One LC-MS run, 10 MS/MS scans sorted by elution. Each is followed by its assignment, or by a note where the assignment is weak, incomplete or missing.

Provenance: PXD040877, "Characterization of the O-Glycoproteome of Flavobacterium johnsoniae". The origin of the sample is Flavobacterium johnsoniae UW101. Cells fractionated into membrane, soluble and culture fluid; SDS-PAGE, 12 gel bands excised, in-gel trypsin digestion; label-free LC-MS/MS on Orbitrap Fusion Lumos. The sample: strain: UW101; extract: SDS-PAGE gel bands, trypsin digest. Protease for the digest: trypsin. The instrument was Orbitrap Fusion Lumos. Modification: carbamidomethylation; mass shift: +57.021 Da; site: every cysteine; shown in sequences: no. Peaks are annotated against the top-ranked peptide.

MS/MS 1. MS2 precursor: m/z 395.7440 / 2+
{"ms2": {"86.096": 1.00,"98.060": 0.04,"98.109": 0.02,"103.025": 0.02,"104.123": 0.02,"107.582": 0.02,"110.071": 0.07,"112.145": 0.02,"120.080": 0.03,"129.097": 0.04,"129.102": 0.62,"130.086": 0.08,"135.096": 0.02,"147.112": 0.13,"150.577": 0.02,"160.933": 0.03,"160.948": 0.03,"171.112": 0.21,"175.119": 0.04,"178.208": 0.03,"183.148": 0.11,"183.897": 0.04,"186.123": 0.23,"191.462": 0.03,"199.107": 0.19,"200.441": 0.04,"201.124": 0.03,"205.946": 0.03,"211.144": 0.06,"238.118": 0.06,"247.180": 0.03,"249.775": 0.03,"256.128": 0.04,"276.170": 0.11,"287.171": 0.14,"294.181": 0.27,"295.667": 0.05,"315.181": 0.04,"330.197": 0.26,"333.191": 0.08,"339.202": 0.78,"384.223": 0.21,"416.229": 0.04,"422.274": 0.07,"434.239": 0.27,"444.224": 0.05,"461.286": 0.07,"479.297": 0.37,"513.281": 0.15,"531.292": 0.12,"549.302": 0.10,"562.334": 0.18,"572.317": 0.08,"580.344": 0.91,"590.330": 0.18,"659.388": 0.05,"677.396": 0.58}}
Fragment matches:
86.10 immonium L/I
580.34 y5
339.20 y6++
129.10 y1-H2O
677.40 y6
479.30 y4
294.18 y2
434.24 int(TGKF)
330.20 y6-H2O++
186.12 int(GK)
171.11 int(PT-CO)
384.22 int(PTGK)
199.11 int(PT)
562.33 y5-H2O
287.17 int(TGK)
147.11 y1
531.29 int(PTGKF)
183.15 a2
276.17 y2-H2O
333.19 int(GKF)
130.09 y1-NH3
422.27 y3
461.29 y4-H2O
238.12 int(PTG-H2O)
211.14 b2
659.39 y6-H2O
256.13 int(PTG)
120.08 immonium F
Proposed peptide: IPTGKFK
Posterior probability: 98%
Could also be: none found
Modified residues: none; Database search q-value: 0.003; Source protein: Transporter (Fjoh_5008, A5F9W0); Position in protein: 163-169

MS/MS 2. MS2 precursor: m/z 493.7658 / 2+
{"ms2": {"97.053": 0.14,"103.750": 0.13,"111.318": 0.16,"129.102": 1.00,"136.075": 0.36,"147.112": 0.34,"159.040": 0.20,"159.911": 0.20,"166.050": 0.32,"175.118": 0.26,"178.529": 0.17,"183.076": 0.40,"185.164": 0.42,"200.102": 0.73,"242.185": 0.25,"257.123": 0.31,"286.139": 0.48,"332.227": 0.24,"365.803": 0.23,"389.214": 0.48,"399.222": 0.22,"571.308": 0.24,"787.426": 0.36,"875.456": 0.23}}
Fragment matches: none made
Proposed peptide: no reliable match

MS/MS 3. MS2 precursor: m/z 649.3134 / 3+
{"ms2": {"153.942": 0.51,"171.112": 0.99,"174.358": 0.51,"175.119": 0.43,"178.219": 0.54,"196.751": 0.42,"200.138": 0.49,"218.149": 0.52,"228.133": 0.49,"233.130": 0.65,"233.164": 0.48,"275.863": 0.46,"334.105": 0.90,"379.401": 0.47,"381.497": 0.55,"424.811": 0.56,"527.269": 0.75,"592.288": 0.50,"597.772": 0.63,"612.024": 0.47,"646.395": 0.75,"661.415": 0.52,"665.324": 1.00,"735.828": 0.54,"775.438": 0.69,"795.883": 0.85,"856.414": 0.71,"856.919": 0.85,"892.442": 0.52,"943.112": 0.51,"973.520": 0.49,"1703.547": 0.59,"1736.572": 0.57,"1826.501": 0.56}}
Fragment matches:
665.32 y10++
171.11 b2
334.11 int(GEM[+15.9949])
646.40 y5
527.27 y8++
775.44 y6
228.13 b3
200.14 a3
Proposed peptide: GLGEM[+15.9949]IFEDYETNRKK
Posterior probability: 90%
Could also be: none found
Modified residues: oxidation on M5; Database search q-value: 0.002; Source protein: Uncharacterized protein with a von Willebrand factor type A (VWA) domain-like protein (Fjoh_4337, A5FBS6); Position in protein: 354-369

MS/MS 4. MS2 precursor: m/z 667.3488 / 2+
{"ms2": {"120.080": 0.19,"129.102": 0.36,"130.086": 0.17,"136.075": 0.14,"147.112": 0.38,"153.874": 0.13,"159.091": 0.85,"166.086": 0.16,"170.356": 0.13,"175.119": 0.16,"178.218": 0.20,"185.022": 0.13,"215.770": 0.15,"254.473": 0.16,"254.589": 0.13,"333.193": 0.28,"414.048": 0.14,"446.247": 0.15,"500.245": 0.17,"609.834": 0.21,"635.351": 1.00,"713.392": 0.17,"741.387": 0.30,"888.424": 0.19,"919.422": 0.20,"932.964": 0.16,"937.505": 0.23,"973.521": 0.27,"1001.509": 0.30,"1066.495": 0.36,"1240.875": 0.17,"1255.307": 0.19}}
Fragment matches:
635.35 precursor-CH4SO++
159.09 immonium W
147.11 y1
129.10 y1-H2O
741.39 b7
1001.51 b9
333.19 y2
937.51 b9-CH4SO
609.83 y10++
888.42 b8
130.09 y1-NH3
713.39 a7
500.25 b4
Proposed peptide: DRLDAGIM[+15.9949]LWK
Posterior probability: 95%
Could also be: none found
Modified residues: oxidation on M8; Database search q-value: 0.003; Source protein: DUF218 domain-containing protein (Fjoh_0430, A5FMV0); Position in protein: 65-75

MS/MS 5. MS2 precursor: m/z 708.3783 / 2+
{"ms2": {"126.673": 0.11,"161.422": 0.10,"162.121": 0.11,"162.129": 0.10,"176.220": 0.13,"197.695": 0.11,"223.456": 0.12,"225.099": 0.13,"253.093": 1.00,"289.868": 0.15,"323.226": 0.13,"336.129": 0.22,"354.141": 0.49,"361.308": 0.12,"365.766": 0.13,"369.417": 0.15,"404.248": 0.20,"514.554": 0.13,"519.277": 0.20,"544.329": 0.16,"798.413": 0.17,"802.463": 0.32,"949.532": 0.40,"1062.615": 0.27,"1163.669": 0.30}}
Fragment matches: none made
Proposed peptide: no peptide assigned

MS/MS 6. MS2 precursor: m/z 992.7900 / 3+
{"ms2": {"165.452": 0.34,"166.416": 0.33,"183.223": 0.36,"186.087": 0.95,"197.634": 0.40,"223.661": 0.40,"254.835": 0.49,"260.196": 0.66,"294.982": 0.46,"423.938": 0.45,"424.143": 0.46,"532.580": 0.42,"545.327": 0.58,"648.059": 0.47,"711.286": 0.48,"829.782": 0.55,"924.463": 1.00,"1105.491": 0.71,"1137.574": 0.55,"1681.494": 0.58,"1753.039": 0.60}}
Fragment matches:
924.46 y8
186.09 b2
1105.49 b11
260.20 y2
545.33 y5
1137.57 y10
Proposed peptide: ANIGSSKDM[+15.9949]ANPNDNFFNVSEYGLDLK
Posterior probability: 60%
Could also be: none found

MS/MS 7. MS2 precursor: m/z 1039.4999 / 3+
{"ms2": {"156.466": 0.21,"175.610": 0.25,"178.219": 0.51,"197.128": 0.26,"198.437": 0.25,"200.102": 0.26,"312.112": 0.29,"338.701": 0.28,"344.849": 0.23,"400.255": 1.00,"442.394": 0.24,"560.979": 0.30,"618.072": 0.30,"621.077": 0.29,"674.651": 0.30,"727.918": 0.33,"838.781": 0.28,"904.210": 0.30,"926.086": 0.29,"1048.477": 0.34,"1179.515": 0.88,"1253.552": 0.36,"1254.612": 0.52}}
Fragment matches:
400.26 y4
1179.52 b21++
1254.61 b12
1048.48 b19++
200.10 b3
Proposed peptide: AAGVDYDVRVAHPYSSYEDFDFIVPVGK
Posterior probability: 60%
Could also be: none found

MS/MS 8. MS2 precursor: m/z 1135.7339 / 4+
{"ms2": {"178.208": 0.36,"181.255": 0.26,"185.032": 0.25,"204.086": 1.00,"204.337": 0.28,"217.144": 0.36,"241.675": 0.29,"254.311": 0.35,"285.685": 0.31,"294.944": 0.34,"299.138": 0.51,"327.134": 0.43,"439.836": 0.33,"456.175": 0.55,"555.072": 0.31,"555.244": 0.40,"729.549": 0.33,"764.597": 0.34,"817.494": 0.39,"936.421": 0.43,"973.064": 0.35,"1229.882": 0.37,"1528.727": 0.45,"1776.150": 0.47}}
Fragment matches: none made
Proposed peptide: no peptide assigned

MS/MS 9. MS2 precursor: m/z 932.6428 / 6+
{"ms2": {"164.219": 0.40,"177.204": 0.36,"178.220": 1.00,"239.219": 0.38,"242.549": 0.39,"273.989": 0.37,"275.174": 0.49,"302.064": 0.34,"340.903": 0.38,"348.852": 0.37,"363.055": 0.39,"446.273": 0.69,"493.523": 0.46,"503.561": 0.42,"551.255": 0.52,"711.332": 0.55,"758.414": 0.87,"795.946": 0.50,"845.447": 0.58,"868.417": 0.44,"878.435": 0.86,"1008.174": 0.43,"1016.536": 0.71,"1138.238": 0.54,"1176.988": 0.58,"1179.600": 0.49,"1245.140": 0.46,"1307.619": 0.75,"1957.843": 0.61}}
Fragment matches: none made
Proposed peptide: not identified

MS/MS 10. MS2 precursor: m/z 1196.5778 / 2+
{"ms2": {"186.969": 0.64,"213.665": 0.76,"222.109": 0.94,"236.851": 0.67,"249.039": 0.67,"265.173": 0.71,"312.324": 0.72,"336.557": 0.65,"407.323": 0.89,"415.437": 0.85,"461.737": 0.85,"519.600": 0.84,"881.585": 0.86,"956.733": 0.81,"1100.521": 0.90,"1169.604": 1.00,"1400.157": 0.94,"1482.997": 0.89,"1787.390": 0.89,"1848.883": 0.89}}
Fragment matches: none made
Proposed peptide: no peptide assigned